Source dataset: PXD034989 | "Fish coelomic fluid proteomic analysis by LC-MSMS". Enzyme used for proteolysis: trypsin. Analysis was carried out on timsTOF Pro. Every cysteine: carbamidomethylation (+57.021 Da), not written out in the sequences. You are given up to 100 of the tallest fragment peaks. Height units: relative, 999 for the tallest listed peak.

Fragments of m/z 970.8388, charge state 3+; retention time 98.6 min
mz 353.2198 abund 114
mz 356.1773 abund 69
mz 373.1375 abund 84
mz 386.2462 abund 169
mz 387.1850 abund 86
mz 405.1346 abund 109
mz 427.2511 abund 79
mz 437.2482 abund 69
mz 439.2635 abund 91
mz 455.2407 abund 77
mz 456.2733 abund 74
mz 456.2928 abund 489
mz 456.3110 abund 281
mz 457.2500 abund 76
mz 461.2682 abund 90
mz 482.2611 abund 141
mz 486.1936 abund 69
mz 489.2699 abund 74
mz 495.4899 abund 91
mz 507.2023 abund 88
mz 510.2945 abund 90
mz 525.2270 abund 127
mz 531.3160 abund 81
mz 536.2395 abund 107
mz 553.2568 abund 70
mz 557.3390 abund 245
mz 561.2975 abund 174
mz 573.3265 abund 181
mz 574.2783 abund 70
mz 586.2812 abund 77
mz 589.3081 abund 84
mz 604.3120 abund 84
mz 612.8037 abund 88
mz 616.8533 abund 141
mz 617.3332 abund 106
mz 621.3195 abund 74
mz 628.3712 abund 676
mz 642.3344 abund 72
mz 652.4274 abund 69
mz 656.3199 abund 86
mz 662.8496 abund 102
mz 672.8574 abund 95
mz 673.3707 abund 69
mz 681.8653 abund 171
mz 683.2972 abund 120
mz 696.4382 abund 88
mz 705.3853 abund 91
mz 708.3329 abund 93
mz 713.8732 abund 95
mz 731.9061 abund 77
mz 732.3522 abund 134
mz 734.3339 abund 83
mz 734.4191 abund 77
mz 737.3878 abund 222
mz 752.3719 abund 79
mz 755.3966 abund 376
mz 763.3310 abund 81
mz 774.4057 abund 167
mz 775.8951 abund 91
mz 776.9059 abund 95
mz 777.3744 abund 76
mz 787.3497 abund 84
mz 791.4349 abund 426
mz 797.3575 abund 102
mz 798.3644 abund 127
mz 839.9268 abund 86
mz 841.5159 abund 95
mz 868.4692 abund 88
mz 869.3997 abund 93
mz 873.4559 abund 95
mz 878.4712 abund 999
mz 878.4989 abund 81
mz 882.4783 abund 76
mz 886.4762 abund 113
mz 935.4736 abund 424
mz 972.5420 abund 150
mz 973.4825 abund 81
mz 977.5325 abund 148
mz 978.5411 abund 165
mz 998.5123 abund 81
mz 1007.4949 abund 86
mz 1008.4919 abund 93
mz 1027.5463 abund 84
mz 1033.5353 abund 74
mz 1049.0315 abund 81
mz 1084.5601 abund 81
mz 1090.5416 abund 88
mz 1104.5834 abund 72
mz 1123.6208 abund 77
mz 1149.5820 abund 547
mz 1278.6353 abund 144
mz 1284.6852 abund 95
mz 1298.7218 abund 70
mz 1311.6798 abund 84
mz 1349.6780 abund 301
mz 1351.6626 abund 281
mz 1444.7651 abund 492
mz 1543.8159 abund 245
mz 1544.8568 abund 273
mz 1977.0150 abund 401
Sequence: AISVETTAYALLQTVAEGDVSYATPIAR, probability 90%
Theoretical neutral mass: 2909.5022 Da | Precursor mass error: -2.6 ppm | Matched intensity: 41% | Bond coverage: 10 of 27 | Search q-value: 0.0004 | Protein match: Complement C4-B (LOC106581002, A0A1S3NRS7) | Order not fixed by the main ion series: A1-A10, L11-V15, G18-D19, P25-R28
Explained peaks: y(8) = 878.4712, y(6) = 628.3712, y(11) = 1149.5820, b(14)-H2O = 1444.7651, y(4) = 456.2928, y(7) = 791.4349, b(8)-H2O = 755.3966, y(13) = 1349.6780, y(5) = 557.3390, b(15)-H2O = 1543.8159, y(7)-NH3 = 774.4057, y(9) M+1 = 978.5411, y(9) = 977.5325, y(12) = 1278.6353, b(5)-H2O = 482.2611, b(4)-H2O = 353.2198, b(10) M+1 = 1008.4919, y(4)-NH3 = 439.2635, b(10) = 1007.4949, y(25)-NH3^2 = 1311.6798, y(9)^2 = 489.2699